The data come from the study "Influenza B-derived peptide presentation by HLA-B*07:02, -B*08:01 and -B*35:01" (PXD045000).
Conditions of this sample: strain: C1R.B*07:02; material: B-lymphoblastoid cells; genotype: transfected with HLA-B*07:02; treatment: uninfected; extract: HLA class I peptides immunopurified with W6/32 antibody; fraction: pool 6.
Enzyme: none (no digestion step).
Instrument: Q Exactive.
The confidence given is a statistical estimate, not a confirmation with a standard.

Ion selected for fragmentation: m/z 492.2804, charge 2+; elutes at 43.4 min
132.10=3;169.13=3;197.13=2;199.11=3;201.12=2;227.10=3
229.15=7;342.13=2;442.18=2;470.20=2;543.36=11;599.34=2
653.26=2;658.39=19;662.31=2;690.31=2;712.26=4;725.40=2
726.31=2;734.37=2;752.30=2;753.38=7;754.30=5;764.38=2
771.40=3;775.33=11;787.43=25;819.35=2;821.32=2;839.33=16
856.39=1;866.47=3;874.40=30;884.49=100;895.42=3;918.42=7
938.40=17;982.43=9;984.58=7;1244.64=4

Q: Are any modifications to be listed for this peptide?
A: No, nothing to report.

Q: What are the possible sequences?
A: VPEDIRAAL [very high, 98%]

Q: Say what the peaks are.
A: 132.10 -> y1+; 169.13 -> a2+; 197.13 -> b2+; 199.11 -> PE-CO internal; 227.10 -> PE internal; 342.13 -> PED internal; 543.36 -> y5+; 658.39 -> y6+; 787.43 -> y7+; 866.47 -> y8-H2O+; 884.49 -> y8+